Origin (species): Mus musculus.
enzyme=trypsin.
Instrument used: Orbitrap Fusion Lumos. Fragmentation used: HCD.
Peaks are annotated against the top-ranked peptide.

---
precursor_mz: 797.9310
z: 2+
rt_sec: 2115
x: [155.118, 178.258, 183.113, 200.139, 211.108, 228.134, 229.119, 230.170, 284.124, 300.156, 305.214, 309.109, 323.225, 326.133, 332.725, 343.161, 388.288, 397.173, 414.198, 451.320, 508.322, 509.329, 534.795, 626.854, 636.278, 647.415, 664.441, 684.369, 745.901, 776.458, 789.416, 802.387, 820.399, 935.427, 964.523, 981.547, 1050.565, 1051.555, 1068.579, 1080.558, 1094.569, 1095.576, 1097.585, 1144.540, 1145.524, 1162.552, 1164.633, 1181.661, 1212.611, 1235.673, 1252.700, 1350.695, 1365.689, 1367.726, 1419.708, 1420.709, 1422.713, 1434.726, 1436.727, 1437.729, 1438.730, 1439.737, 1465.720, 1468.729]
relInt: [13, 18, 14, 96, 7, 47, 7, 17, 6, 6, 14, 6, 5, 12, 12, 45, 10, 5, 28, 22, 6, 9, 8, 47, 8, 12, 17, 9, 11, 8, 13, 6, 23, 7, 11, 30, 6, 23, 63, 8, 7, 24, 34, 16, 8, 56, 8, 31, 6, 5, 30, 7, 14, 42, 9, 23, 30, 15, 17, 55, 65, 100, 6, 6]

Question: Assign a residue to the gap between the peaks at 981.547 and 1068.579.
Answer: Spacing 87.032 -> serine (S), residue mass 87.032.

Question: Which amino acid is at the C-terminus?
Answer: Lysine (K).

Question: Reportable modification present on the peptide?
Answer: Yes, the peptide is modified: a TMTpro tag on K12.

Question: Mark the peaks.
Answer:
| m/z | ion |
|---|---|
| 451.320 | y1 |
| 664.441 | y3 |
| 981.547 | y6 |
| 1068.579 | y7 |
| 534.795 | y7(2+) |
| 1181.661 | y8 |
| 1252.700 | y9 |
| 626.854 | y9(2+) |
| 1367.726 | y10 |
| 684.369 | y10(2+) |
| 228.134 | b2 |
| 343.161 | b3 |
| 414.198 | b4 |
| 1144.540 | b11 |
| 647.415 | y3-NH3 |
| 776.458 | y4-NH3 |
| 964.523 | y6-NH3 |
| 1050.565 | y7-H2O |
| 1051.555 | y7-NH3 |
| 1164.633 | y8-NH3 |
| 1235.673 | y9-NH3 |
| 1350.695 | y10-NH3 |
| 211.108 | b2-NH3 |
| 326.133 | b3-NH3 |
| 397.173 | b4-NH3 |
| 200.139 | a2 |
| 789.416 | prec-NH3(2+) |
| 229.119 | int. ID |
| 300.156 | int. IDA |
| 305.214 | tag ion |

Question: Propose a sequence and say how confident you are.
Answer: NIDALSGMEGRK(+304.21)
Conf.: 99%